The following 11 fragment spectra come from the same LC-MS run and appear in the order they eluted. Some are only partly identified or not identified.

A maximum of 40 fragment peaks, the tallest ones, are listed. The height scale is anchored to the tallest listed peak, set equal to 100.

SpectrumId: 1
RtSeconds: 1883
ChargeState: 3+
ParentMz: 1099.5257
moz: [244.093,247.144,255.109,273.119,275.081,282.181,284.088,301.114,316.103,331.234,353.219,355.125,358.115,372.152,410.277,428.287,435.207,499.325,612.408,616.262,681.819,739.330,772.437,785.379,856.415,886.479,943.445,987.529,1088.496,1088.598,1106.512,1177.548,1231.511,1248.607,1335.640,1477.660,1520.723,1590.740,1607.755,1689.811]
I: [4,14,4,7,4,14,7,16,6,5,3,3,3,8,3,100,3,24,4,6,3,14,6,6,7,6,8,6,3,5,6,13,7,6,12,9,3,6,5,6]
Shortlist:
- FVMGVNHASYAGQDIVSNASC(cam)TTNC(cam)LAPIAK, 0.99
Mods: carbamidomethylation on C21 and carbamidomethylation on C25
Share of listed intensity explained: 90%
Backbone bonds with an ion: 21 of 30
Species: Vibrio anguillarum
Peptide ends: one end was not made by the enzyme
Annotated peaks: y4 428.287 | y5 499.325 | internal GQD 301.114 | b2 247.144 | b14++ 739.330 | internal LAP 282.181 | b11 1177.548 | y12 1335.640 | b14 1477.660 | internal AGQD 372.152 | b9 943.445 | b8 856.415 | internal SNA 273.119 | b16 1689.811 | b10 1106.512 | b15 1590.740 | y8 886.479 | b7 785.379 | y7 772.437 | y11 1248.607 | y9 987.529 | y15 1607.755 | y3 331.234 | y6 612.408 | internal QD 244.093 | internal NC(cam) 275.081 | internal SNA-H2O 255.109 | b4 435.207 | b13++ 681.819 | b10-H2O 1088.496 | internal APIA 353.219 | y14 1520.723 | y4-H2O 410.277

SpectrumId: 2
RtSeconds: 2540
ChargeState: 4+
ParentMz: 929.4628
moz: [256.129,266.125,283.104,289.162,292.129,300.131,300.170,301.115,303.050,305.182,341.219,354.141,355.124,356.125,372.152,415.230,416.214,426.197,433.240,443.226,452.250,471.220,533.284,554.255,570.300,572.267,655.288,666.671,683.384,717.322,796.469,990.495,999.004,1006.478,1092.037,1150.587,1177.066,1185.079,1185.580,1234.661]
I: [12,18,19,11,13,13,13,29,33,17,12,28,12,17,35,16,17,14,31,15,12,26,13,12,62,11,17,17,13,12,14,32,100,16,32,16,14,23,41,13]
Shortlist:
- N(deam)GQAVTYQTGPIIWGEPGTNGQHAFYQLIHQGTK at M+2, 0.85
- another sequence or form, 0.15
Mods: deamidation on N1
Share of listed intensity explained: 78%
Backbone bonds with an ion: 13 of 33
Species: Vibrio anguillarum
Annotated peaks: y18++ 999.004 | y5 570.300 | y21++ 13C 1185.580 | b4 372.152 | y20++ 1092.037 | y18-NH3++ 990.495 | y4 433.240 | b3 301.115 | b4-H2O 354.141 | b5 471.220 | y21++ 1185.079 | b3-H2O 283.104 | internal QH 266.125 | y3 305.182 | y4-NH3 416.214 | y4-H2O 415.230 | a5 443.226 | y7 796.469 | y6 683.384 | internal IW 300.170 | internal NGQ 300.131 | y10 1234.661 | internal YQ 292.129 | b7-H2O 717.322 | b6-H2O 554.255 | internal TGP 256.129 | b4-NH3 355.124 | b6 572.267

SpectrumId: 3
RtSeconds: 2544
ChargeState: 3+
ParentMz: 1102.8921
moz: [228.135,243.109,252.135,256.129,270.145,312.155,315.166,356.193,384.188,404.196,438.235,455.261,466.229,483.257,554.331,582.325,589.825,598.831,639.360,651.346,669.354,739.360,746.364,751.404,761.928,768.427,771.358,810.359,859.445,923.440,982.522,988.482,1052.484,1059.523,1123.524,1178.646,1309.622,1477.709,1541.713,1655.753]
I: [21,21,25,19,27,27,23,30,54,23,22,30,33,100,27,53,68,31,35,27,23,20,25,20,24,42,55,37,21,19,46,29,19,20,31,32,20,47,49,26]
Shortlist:
- VPTANVSVVDLTVNLQNPASYAEIC(cam)AEM(ox)KR at M+1, 0.80
- another sequence or form, 0.20
Annotated peaks: b5 483.257 | y13++ 771.358 | internal PTAN 384.188 | b6 582.325 | y13 1541.713 | y13-CH4SO 1477.709 | b10 982.522 | b8 768.427 | y6 810.359 | b5-NH3 466.229 | b12-H2O 1178.646 | y9 1123.524 | internal NLQ 356.193 | a5 455.261 | y8-CH4SO 988.482 | internal PTA 270.145 | a6 554.331 | b7-H2O 651.346 | y14 1655.753 | y6-CH4SO 746.364 | internal PTA-H2O 252.135 | b7 669.354 | internal TVN 315.166 | internal NL 228.135 | y7-CH4SO 859.445 | internal QN 243.109 | y11-CH4SO 1309.622 | b8-NH3 751.404 | y13-CH4SO++ 739.360 | y9-CH4SO 1059.523 | y7 923.440 | y8 1052.484 | internal PAS 256.129

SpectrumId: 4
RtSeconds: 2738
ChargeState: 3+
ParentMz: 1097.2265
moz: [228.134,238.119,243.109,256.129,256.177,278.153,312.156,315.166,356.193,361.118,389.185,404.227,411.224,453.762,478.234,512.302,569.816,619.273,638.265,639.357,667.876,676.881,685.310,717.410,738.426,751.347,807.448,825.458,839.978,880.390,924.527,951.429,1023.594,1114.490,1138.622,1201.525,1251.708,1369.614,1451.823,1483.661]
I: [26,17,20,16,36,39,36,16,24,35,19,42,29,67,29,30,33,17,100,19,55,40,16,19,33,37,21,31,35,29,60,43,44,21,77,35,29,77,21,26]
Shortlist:
- RVPTANVSVVDLTVNLQNPASYAEIC(cam)AEMK, 0.99
Mods: carbamidomethylation on C26
Share of listed intensity explained: 95%
Backbone bonds with an ion: 21 of 29
Peptide ends: one end was not made by the enzyme
Annotated peaks: y5 638.265 | b11 1138.622 | y12 1369.614 | b9-H2O++ 453.762 | b9 924.527 | b13-H2O++ 667.876 | b10 1023.594 | y8 951.429 | b8-H2O++ 404.227 | b13++ 676.881 | y2 278.153 | y6 751.347 | b2 256.177 | internal C(cam)AE 361.118 | b16++ 839.978 | y10 1201.525 | b7 738.426 | b11++ 569.816 | b8 825.458 | b10++ 512.302 | y4 478.234 | y7 880.390 | b12 1251.708 | internal NL 228.134 | y13 1483.661 | internal NLQ 356.193 | y9 1114.490 | b8-H2O 807.448 | b14 1451.823 | internal QN 243.109 | b14-H2O++ 717.410 | b6 639.357 | y3-H2O 389.185 | internal PASYAE 619.273 | internal PAS-H2O 238.119 | internal PAS 256.129 | internal TVN 315.166 | y12++ 685.310

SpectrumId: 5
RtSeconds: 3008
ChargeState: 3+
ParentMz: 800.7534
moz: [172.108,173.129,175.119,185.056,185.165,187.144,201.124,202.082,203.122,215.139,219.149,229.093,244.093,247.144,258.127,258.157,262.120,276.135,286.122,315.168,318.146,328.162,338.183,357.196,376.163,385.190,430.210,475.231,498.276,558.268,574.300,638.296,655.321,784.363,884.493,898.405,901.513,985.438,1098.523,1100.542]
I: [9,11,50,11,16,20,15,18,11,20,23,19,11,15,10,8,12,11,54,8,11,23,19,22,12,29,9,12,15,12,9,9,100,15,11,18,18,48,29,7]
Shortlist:
- VFNNVTLLPGM(ox)VLSNEPGYYR at M+1, 0.85
- another sequence or form, 0.15
Mods: oxidation on M11
Share of listed intensity explained: 73%
Backbone bonds with an ion: 12 of 20
Species: Vibrio anguillarum
Annotated peaks: y5 655.321 | y1 175.119 | y8 985.438 | y9 1098.523 | a2 219.149 | y5++ 328.162 | internal TL-CO 187.144 | internal TL 215.139 | internal NN 229.093 | y2 338.183 | y7 898.405 | internal SN 202.082 | b8 901.513 | internal VT 201.124 | b2 247.144 | y6 784.363 | b4 475.231 | internal FNN 376.163 | y4 558.268 | internal FN 262.120 | internal PGY 318.146 | b8-NH3 884.493 | internal VT-CO 173.129 | internal NE 244.093 | b5 574.300 | y5-NH3 638.296 | internal NVT 315.168

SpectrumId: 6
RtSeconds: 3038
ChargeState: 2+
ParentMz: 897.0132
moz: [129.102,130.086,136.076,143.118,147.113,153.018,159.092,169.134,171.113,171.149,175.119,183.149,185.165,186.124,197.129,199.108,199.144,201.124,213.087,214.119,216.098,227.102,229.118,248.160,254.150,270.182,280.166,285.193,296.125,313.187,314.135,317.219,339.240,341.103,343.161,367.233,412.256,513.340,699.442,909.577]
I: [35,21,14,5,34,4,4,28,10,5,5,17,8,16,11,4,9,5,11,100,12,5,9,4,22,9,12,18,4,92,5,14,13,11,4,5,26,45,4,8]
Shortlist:
- (carb)-GLVVENTGAPISVPVGIK, 0.40
- another sequence or form, 0.60
Annotated peaks: b2 214.119 | b3 313.187 | y5 513.340 | y1-H2O 129.102 | y1 147.113 | internal VP-CO 169.134 | b4 412.256 | internal PVG 254.150 | y1-NH3 130.086 | a3 285.193 | a2 186.124 | y3 317.219 | internal NT 216.098 | internal VP 197.129 | internal GI 171.113 | internal VGI 270.182 | internal VE 229.118 | internal VV 199.144 | y9 909.577 | internal GI-CO 143.118 | internal VV-CO 171.149 | internal PVGI 367.233 | internal IS 201.124 | y7 699.442 | internal VEN 343.161

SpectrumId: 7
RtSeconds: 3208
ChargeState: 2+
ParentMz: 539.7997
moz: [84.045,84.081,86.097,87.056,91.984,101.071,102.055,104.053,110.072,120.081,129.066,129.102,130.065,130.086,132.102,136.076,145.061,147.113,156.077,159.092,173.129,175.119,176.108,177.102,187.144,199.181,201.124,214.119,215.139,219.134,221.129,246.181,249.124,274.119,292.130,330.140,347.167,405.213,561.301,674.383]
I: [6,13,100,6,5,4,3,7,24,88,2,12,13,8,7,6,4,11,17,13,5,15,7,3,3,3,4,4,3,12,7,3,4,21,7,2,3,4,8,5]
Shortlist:
- (carb)-TFLITIGDR, 0.90
Mods: carbamylation on the N-terminus
Share of listed intensity explained: 56%
Backbone bonds with an ion: 6 of 8
Species: Vibrio anguillarum
Annotated peaks: L/I immonium 86.097 | F immonium 120.081 | b2-H2O 274.119 | y1 175.119 | y5 561.301 | b2 292.130 | y6 674.383 | b3 405.213 | b1 145.061 | internal IT 215.139 | internal IT-CO 187.144 | y3 347.167 | y3-NH3 330.140

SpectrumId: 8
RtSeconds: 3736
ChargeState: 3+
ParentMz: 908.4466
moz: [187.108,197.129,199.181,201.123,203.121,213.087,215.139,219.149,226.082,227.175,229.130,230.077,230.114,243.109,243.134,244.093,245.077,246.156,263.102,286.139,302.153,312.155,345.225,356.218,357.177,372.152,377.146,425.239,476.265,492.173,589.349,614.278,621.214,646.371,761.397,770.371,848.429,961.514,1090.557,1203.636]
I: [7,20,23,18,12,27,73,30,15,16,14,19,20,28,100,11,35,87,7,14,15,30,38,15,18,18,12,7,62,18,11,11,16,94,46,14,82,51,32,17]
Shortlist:
- IENQEGVDNFDEILELSDGIM(ox)VAR at M+1, 0.30
- another sequence or form, 0.70
Annotated peaks: b2 243.134 | y2 246.156 | a2 215.139 | y3 345.225 | internal ENQ 372.152 | internal DNFD 492.173 | b3 357.177 | internal EIL 356.218 | y2-NH3 229.130 | b7 770.371 | internal EGV 286.139 | internal DNF 377.146 | b5 614.278

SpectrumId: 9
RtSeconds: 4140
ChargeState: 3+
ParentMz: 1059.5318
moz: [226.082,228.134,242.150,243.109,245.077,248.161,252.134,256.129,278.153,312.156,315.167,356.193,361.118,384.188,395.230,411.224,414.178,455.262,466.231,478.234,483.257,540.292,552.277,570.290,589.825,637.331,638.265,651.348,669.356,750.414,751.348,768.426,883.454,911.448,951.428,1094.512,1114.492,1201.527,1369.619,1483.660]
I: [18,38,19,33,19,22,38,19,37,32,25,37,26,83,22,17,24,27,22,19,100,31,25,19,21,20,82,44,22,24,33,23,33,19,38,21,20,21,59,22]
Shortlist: none found

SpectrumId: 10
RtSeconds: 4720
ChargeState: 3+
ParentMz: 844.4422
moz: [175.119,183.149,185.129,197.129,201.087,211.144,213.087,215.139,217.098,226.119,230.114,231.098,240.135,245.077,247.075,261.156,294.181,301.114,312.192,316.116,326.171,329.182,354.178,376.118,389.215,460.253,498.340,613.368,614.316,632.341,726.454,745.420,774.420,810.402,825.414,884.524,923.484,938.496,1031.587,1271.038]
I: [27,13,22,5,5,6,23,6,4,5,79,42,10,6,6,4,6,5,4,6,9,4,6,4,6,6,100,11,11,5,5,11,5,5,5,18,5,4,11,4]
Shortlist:
- ALANDPDILLM(ox)DEAFSALDPLIR at M+2, 0.90
Mods: oxidation on M11
Share of listed intensity explained: 43%
Backbone bonds with an ion: 9 of 22
Species: Vibrio anguillarum
Annotated peaks: y4 498.340 | y1 175.119 | b2 185.129 | y8 884.524 | y5 613.368 | y9 1031.587 | internal PDI 326.171 | internal DEA 316.116 | y6 726.454 | b8 810.402 | b9 923.484 | internal AND 301.114

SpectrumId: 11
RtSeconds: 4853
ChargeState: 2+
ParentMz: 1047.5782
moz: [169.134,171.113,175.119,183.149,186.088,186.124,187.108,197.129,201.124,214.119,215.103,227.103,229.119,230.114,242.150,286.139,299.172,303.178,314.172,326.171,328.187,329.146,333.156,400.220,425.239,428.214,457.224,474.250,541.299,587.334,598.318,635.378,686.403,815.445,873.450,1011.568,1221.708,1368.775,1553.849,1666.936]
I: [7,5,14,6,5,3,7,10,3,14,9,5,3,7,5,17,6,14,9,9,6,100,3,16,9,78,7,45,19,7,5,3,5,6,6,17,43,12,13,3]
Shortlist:
- (carb)-AVDVLGQFPLPVEVIPMAR, 0.90
Mods: carbamylation on the N-terminus
Share of listed intensity explained: 90%
Backbone bonds with an ion: 13 of 18
Species: Vibrio anguillarum
Annotated peaks: b3 329.146 | b4 428.214 | y4 474.250 | y11 1221.708 | b5 541.299 | y9 1011.568 | a4 400.220 | b2 214.119 | y1 175.119 | y14 1553.849 | y12 1368.775 | internal PV 197.129 | internal VDV 314.172 | internal PVEV 425.239 | internal PVE 326.171 | internal VD 215.103 | internal PV-CO 169.134 | y5 587.334 | internal VD-CO 187.108 | y4-NH3 457.224 | b8 873.450 | internal LGQ 299.172 | y7 815.445 | internal DVL 328.187 | internal LG 171.113 | b6 598.318 | y6 686.403 | internal GQ 186.088 | internal VE-CO 201.124 | a2 186.124 | internal VE 229.119 | internal PLPVEV 635.378 | internal GQF 333.156 | y15 1666.936

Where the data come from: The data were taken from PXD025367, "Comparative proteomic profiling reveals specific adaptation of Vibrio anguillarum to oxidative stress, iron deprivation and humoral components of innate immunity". The sample was taken from Vibrio anguillarum. Protein cleavage by trypsin. Recorded with HCD fragmentation (instrument: Q Exactive).